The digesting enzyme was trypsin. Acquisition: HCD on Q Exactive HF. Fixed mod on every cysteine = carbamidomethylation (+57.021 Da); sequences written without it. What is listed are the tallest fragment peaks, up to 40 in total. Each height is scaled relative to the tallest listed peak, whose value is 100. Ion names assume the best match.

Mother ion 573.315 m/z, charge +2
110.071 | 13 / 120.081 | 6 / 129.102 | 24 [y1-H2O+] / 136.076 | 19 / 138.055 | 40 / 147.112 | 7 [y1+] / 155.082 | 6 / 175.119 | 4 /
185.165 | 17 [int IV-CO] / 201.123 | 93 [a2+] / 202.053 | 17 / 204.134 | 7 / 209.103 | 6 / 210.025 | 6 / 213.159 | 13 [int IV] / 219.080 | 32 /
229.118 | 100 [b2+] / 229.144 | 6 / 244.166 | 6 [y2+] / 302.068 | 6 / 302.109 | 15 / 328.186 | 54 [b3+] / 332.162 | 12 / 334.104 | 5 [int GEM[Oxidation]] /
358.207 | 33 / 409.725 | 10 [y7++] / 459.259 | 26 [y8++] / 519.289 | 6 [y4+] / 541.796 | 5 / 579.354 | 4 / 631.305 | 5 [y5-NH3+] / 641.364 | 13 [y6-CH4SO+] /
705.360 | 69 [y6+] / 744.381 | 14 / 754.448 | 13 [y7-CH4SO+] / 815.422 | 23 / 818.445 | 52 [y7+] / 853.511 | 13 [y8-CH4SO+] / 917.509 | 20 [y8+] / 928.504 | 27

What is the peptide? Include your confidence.
DIVLGEM[Oxidation]KPK
Estimated confidence: high
Other possibilities: none close
Another precursor seems to contribute: AM[Oxidation]IALDGTPNK (2+), giving b2+ (219.080) | b3+ (332.162) | y3+ (358.207) | y8+ (815.422) | y9+ (928.504)